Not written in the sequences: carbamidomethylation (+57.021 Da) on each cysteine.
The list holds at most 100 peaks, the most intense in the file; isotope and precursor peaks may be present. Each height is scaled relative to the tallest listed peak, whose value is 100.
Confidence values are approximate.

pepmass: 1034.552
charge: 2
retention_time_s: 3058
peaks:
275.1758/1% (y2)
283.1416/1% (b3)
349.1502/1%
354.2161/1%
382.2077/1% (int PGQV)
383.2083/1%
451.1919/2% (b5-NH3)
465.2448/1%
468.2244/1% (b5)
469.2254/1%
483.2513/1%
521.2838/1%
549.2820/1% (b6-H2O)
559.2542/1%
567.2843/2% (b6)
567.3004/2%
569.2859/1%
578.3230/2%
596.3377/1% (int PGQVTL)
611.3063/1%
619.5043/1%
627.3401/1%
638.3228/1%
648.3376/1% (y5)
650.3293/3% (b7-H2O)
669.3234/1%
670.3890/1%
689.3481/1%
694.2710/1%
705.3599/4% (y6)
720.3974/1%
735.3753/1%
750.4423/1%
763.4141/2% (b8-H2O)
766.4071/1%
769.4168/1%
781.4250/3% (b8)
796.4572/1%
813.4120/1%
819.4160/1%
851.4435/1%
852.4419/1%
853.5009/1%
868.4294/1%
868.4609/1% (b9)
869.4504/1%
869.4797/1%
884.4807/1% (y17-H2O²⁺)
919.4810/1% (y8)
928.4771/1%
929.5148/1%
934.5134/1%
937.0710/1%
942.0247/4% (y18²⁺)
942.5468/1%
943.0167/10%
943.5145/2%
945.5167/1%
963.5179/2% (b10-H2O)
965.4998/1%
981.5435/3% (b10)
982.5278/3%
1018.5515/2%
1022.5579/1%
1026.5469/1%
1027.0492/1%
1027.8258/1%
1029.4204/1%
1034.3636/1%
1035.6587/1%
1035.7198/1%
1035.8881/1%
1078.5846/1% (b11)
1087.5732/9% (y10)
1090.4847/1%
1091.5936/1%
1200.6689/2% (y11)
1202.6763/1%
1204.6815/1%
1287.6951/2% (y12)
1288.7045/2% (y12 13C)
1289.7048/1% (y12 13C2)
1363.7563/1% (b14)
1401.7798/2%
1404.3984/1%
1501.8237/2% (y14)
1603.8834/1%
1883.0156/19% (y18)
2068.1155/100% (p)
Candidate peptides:
#1 GQPGQVTLSLPATLGEMIQK 90%
Calculated mass: 2067.1034 Da; Explained intensity: 74%; Bond coverage: 12 of 19; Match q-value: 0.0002; Organism: Caulobacter vibrioides; Neutral mass: 2067.089 Da; Order taken from the database: G1-Q2, G4-Q5, T7-L8, T13-L14, E16-I18, Q19-K20

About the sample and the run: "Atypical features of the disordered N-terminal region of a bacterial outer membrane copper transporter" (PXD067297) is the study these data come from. The sample is from Caulobacter vibrioides NA1000. Sample details: strain: NA1000; medium: PYE. Protease used: trypsin. The peptides were measured on timsTOF Pro.